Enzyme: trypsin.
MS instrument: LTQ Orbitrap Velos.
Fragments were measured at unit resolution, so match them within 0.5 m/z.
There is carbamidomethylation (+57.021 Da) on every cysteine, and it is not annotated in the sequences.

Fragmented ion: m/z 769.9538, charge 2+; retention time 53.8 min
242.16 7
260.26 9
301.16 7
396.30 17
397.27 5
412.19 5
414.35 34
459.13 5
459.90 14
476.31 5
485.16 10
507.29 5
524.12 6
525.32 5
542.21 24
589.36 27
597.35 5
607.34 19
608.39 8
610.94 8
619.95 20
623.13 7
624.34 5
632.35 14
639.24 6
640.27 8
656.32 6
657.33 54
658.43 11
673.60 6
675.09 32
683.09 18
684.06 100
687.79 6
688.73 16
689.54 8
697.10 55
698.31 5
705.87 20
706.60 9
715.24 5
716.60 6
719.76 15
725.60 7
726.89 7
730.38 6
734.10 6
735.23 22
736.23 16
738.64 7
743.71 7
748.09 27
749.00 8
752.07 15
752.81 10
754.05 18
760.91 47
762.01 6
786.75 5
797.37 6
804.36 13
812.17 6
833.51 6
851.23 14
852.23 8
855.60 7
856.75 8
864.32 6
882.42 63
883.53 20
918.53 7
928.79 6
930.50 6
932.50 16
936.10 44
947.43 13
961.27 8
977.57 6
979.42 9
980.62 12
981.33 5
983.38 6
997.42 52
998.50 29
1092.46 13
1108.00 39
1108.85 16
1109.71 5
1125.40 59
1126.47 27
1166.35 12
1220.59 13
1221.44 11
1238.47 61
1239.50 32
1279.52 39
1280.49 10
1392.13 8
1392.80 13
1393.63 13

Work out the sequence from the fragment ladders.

For the precursor at m/z 769.9538 in charge state 2+, the neutral mass is 1537.893 Da.

The y-ion series, read from the C-terminus, with a start of 19.018 (water plus a proton):
y2 260.26: +241.24 = a gap that could be K/Q + L/I
y 607.34: +347.08 = a gap, not read here
y 735.23: +127.89 = K/Q
y 882.42: +147.19 = F
y 997.42: +115.00 = D
y 1125.40: +127.98 = K/Q
y 1238.47: +113.07 = L/I
Between the last y ion and the whole peptide (MH+): 300.43 = a gap that could be H + Y, or N + W

b series, N-terminal end first, starting from the mass of a proton (1.007):
b 301.16: +300.15 = a gap that could be H + Y, or N + W
b 414.35: +113.19 = L/I
b 542.21: +127.86 = K/Q
b 657.33: +115.12 = D
b 804.36: +147.03 = F
b 932.50: +128.14 = K/Q
b 1166.35: +233.85 = a gap that could be A + Y, or F + S, or H + P, or M(+15.99) + S
b 1279.52: +113.17 = L/I
b 1392.80: +113.28 = L/I
What is left from the last b ion to MH+ less water: 128.09 = K/Q

What the steps support is {300.15}L(K/Q)DF(K/Q){233.85}LL(K/Q); they leave the rest open. Any L could be I.

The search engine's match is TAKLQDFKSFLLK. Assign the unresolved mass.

300.15 = TAK (calculated 300.180)
233.85 = SF (calculated 234.100)
The peptide's calculated mass is 1537.887 Da.

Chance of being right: 99%
Marked peaks: 260.26 [y2] | 607.34 [y5] | 735.23 [y6] | 882.42 [y7] | 997.42 [y8] | 1125.40 [y9] | 1238.47 [y10] | 619.95 [y10²⁺] | 684.06 [y11²⁺] | 301.16 [b3] | 414.35 [b4] | 542.21 [b5] | 657.33 [b6] | 804.36 [b7] | 932.50 [b8] | 1166.35 [b10] | 1279.52 [b11] | 1392.80 [b12] | 697.10 [b12²⁺] | 242.16 [y2-H2O] | 864.32 [y7-H2O] | 979.42 [y8-H2O] | 1220.59 [y10-H2O] | 396.30 [b4-H2O] | 524.12 [b5-H2O] | 639.24 [b6-H2O] | 640.27 [b6-NH3 or b11²⁺] | 760.91 [parent-H2O²⁺] | 608.39 [y5 iso1] | 658.43 [b6 iso1] | 883.53 [y7 iso1] | 998.50 [y8 iso1] | 1126.47 [y9 iso1] | 1221.44 [y10-H2O iso1] | 1239.50 [y10 iso1] | 1280.49 [b11 iso1] | 1393.63 [b12 iso1]